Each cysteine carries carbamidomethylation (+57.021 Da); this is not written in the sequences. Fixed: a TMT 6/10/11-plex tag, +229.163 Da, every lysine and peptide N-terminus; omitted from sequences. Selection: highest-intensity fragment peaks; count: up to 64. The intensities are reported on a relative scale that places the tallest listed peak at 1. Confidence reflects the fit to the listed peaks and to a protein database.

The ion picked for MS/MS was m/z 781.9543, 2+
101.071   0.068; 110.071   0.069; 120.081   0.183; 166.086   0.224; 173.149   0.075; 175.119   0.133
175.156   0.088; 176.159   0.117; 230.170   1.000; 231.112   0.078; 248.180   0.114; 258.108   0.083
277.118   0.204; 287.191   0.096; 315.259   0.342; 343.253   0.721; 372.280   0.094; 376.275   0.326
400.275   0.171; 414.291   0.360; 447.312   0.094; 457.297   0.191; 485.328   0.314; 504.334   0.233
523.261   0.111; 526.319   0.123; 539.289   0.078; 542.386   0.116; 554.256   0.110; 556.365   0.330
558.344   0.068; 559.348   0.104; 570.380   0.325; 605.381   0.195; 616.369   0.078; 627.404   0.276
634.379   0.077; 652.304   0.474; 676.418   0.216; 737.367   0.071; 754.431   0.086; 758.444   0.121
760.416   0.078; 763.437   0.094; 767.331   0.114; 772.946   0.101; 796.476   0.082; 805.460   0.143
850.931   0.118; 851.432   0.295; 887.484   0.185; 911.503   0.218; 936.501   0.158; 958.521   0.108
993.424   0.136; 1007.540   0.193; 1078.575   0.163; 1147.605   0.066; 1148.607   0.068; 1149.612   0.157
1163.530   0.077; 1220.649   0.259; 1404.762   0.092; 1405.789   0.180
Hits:
1. IAAAAMEATGAK	near certain
Formula: C62[13C]8H121N15[15N]2O20S; Calculated monoisotopic mass: 1561.8904 Da; Precursor error: +2.4 ppm; Explained intensity: 52%; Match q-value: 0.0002; From protein: HIT family protein (DQK91_03775, A0A6P1ZLZ5); Protein positions: 71-82; Protein's organism: Oceanidesulfovibrio marinus; Stretches of unproven order: none
Peak annotations: 230.170 (intact tag), 343.253 (b1), 414.291 (b2), 315.259 (a1), 556.365 (b4), 376.275 (y1), 485.328 (b3), 627.404 (b5), 1220.649 (y11), 504.334 (y3), 676.418 (y5), 605.381 (y4), 1007.540 (y8), 887.484 (b7), 1078.575 (y9), 936.501 (y7), 1149.612 (y10), 805.460 (y6), 758.444 (b6), 958.521 (b8), 772.946 (precursor-H2O^2), 447.312 (y2)

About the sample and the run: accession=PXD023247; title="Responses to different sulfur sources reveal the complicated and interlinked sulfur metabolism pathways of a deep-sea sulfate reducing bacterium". Sample from Oceanidesulfovibrio marinus. Sample conditions: run type: fraction series; strain: CS1; material: cells. Proteins were proteolysed with trypsin. Instrument used: Q Exactive Plus. Fragmentation used: HCD.